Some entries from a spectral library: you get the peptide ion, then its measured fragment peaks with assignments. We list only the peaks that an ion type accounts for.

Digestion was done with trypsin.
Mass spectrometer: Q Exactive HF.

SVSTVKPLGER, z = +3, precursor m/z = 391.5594
158.092 2 y1-NH3
159.112 91 a2
161.092 5 ST-CO internal
171.076 5 ST-H2O internal
175.118 11 y1
183.149 4 PL-CO internal
187.107 11 b2
189.086 8 ST internal
211.144 2 PL internal
228.170 7 VK internal
268.165 1 PLG internal
286.163 4 y5^2
344.156 2 y3-NH3
361.181 7 y3
397.207 2 PLGE internal
450.267 2 y8^2
457.238 1 y4-NH3
474.266 7 y4
484.779 1 y9-H2O^2
493.784 12 y9^2
553.307 3 y5-H2O
554.293 6 y5-NH3
571.318 100 y5
798.481 9 y7
P(correct): 0.99

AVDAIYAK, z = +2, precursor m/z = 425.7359
157.133 3 AI-CO internal
159.076 7 DA-CO internal
171.112 42 b2
185.128 4 AI internal
187.071 20 DA internal
187.107 3 VD-CO internal
200.139 9 y2-H2O
201.122 3 y2-NH3
207.112 7 YA-CO internal
215.102 8 VD internal
218.149 50 y2
235.106 7 YA internal
249.159 6 IY-CO internal
277.154 7 IY internal
286.139 18 b3
300.154 84 DAI internal
348.192 10 AIY internal
357.175 3 b4
381.212 82 y3
419.227 2 AIYA internal
463.218 19 DAIY internal
494.296 19 y4
565.332 28 y5
662.350 3 y6-H2O
680.359 100 y6
779.425 6 y7
P(correct): 0.99